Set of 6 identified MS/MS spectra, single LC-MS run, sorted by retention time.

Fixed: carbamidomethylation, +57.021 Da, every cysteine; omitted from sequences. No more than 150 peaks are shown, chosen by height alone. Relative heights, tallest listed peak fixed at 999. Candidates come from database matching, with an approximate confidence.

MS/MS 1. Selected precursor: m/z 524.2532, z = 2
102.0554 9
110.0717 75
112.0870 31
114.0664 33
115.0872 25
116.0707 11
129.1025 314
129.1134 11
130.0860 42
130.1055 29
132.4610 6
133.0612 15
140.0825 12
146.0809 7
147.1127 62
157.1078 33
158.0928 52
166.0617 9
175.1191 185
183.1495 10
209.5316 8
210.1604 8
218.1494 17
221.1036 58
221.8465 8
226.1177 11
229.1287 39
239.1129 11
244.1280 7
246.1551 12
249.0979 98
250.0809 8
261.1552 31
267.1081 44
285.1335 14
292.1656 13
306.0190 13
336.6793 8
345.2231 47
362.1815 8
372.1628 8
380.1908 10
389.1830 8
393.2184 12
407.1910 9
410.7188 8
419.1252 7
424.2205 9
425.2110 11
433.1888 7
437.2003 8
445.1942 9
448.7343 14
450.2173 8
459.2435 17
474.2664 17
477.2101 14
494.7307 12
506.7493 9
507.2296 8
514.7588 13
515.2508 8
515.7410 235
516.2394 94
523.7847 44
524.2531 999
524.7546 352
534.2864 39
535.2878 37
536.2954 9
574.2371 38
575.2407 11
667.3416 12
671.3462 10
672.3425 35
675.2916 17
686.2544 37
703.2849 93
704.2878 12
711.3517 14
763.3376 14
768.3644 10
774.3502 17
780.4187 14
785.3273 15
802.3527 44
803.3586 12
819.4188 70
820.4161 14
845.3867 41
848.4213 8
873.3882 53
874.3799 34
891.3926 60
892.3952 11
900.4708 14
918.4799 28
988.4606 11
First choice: RQCEEVAR
Certainty: 99%
Other possibilities: none found
Assignments: y1 +R (175.1191) | y2 +A (246.1551) | y3 +V (345.2231) | y4 +E (474.2664) | y6 +CE (763.3376) | y7 +Q (891.3926) | b3 +RQC (445.1942) | b4 +E (574.2371) | b5 +E (703.2849) | b6 +V (802.3527) | b7 +A (873.3882) | b7²⁺ (437.2003) | y1-H2O (157.1078) | y1-NH3 (158.0928) | y2-NH3 (229.1287) | y7-NH3 (874.3799) | b5-NH3 (686.2544) | b6-NH3 (785.3273) | a1 (129.1134) | a6 (774.3502) | a7 (845.3867) | parent-H2O²⁺ (515.2508) | parent-NH3²⁺ (515.7410) | parent²⁺ (524.2531) | int CEE (419.1252) | E immonium (102.0554) | R-NH3 immonium (112.0870) | parent-NH3²⁺ iso1 (516.2394) | parent²⁺ iso1 (524.7546) | b4 iso1 (575.2407) | b5 iso1 (704.2878) | b6 iso1 (803.3586) | y7 iso1 (892.3952)

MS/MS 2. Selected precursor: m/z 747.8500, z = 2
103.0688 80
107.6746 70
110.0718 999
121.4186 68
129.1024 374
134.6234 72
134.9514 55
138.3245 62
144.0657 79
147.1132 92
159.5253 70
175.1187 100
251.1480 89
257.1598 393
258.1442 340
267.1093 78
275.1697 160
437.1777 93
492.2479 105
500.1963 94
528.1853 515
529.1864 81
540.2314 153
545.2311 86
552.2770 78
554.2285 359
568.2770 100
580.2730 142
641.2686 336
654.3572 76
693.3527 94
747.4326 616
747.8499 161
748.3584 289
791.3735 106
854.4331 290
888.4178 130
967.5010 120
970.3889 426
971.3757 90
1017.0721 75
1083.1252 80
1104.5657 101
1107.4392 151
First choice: (ac)-TSCHIAEEHIQK
Certainty: 90%
Other possibilities: none found
Assignments: y1 +K (147.1132) | y2 +Q (275.1697) | y5 +EHI (654.3572) | y7 +AE (854.4331) | y9 +HI (1104.5657) | b1 +(ac)-T (144.0657) | b4 +SCH (528.1853) | b5 +I (641.2686) | b8 +AEE (970.3889) | b9 +H (1107.4392) | b9²⁺ (554.2285) | y1-H2O (129.1024) | y2-H2O (257.1598) | y2-NH3 (258.1442) | parent²⁺ (747.8499) | int HI (251.1480) | int EH (267.1093) | H immonium (110.0718) | b4 iso1 (529.1864) | parent²⁺ iso1 (748.3584)

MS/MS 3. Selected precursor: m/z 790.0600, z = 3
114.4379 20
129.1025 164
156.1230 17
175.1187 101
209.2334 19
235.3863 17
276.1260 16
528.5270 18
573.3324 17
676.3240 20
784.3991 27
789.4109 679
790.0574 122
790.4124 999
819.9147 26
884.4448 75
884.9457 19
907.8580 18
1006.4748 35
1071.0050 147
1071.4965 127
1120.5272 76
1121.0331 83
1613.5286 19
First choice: KVEEDEAGGRFVAFSGEGQSLR
Certainty: 90%
Other possibilities: none found
Assignments: y1 +R (175.1187) | y15²⁺ (784.3991) | y16²⁺ +A (819.9147) | y17²⁺ +E (884.4448) | y19²⁺ +ED (1006.4748) | y20²⁺ +E (1071.0050) | y21²⁺ +V (1120.5272) | parent³⁺ (790.0574) | y17²⁺ iso1 (884.9457) | y21²⁺ iso1 (1121.0331)

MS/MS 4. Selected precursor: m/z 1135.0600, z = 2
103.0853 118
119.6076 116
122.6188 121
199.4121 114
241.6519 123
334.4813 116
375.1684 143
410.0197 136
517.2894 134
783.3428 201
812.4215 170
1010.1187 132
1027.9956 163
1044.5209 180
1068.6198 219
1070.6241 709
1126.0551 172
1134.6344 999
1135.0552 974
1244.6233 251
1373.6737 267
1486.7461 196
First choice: TICVGDHIESINGENIVGWR
Certainty: 90%
Other possibilities: none found
Assignments: y4 (517.2894) | y9 (1044.5209) | y11 +SI (1244.6233) | y12 +E (1373.6737) | y13 +I (1486.7461) | y14²⁺ +H (812.4215) | y18²⁺ (1027.9956) | b3 +TIC (375.1684) | b7 (783.3428) | parent-H2O²⁺ (1126.0551) | parent²⁺ (1135.0552)

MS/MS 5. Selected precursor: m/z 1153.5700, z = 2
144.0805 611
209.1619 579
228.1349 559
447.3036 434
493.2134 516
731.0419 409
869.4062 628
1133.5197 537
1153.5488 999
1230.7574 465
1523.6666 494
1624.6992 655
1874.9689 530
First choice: EVLNILTNEFHTSMALTGCR
Certainty: 90%
Other possibilities: none found
Assignments: y4 (493.2134) | y10 (1133.5197) | y13 +NEF (1523.6666) | y14 +T (1624.6992) | y15²⁺ +L (869.4062) | int LN (228.1349)

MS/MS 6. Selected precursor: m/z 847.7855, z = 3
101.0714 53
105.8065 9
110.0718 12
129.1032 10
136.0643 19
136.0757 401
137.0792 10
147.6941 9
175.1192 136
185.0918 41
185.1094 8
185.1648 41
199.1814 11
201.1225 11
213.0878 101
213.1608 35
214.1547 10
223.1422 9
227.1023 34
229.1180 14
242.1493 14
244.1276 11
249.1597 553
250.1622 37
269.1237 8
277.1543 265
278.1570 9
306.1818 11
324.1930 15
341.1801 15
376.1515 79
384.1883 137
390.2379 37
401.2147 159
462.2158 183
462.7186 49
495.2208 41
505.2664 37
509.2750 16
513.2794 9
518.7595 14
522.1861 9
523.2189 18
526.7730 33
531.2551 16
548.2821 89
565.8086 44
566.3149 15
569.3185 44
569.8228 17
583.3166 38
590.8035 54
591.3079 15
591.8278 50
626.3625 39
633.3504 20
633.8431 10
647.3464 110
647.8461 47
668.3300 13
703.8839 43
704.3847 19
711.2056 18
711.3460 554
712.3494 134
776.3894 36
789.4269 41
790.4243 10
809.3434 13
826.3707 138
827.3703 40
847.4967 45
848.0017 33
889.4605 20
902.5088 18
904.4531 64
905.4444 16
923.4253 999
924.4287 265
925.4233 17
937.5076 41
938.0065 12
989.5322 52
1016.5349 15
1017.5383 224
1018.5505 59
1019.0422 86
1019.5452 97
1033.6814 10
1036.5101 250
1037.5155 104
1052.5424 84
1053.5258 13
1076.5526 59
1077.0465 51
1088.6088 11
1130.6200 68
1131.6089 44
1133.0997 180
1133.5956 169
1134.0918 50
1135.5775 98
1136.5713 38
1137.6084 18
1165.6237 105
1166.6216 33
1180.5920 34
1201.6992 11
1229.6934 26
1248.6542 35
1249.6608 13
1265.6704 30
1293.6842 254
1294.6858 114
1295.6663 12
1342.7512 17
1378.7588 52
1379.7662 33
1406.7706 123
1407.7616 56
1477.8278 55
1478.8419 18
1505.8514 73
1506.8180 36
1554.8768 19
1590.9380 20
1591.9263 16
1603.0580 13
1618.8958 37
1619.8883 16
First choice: YILDYLRDLQLVLPDYFPER
Certainty: 99%
Other possibilities: none found
Assignments: y1 +R (175.1192) | y3 +PE (401.2147) | y4 +F (548.2821) | y5 +Y (711.3460) | y6 +D (826.3707) | y7 +P (923.4253) | y7²⁺ (462.2158) | y8 +L (1036.5101) | y8²⁺ (518.7595) | y9 +V (1135.5775) | y10 +L (1248.6542) | y16²⁺ (1019.0422) | y17²⁺ +D (1076.5526) | y18²⁺ +L (1133.0997) | b2 +YI (277.1543) | b3 +L (390.2379) | b4 +D (505.2664) | b5 +Y (668.3300) | b7 +LR (937.5076) | b8 +D (1052.5424) | b8²⁺ (526.7730) | b9 +L (1165.6237) | b9²⁺ (583.3166) | b10 +Q (1293.6842) | b10²⁺ (647.3464) | b11 +L (1406.7706) | b11²⁺ (703.8839) | b12 +V (1505.8514) | y3-NH3 (384.1883) | y4-NH3 (531.2551) | y6-NH3 (809.3434) | a2 (249.1597) | int PD-CO (185.0918) | int LV-CO (185.1648) | int LD-CO (201.1225) | int PD (213.0878) | int LV (213.1608) | int LQ-CO (214.1547) | int PE (227.1023) | int LD (229.1180) | int LQ (242.1493) | int PDY (376.1515) | int RDLQ (513.2794) | int PDYF (523.2189) | Q immonium (101.0714) | Y immonium (136.0757) | Y immonium iso1 (137.0792) | a2 iso1 (250.1622) | b2 iso1 (278.1570) | y7²⁺ iso1 (462.7186) | b10²⁺ iso1 (647.8461) | b11²⁺ iso1 (704.3847) | y5 iso1 (712.3494) | y6 iso1 (827.3703) | y7 iso1 (924.4287) | y16²⁺ iso1 (1019.5452) | y8 iso1 (1037.5155) | y17²⁺ iso1 (1077.0465) | y18²⁺ iso1 (1133.5956) | y18²⁺ iso2 (1134.0918) | y9 iso1 (1136.5713) | b9 iso1 (1166.6216) | y10 iso1 (1249.6608) | b10 iso1 (1294.6858)

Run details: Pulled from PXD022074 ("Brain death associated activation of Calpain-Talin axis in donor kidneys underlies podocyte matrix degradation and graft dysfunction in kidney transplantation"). Sample from Homo sapiens. Conditions of this sample: run type: fraction series; material: kidney cortex biopsy, pooled; fraction: gel slice 16. Digestion enzyme: trypsin. Spectra were acquired on Q Exactive HF.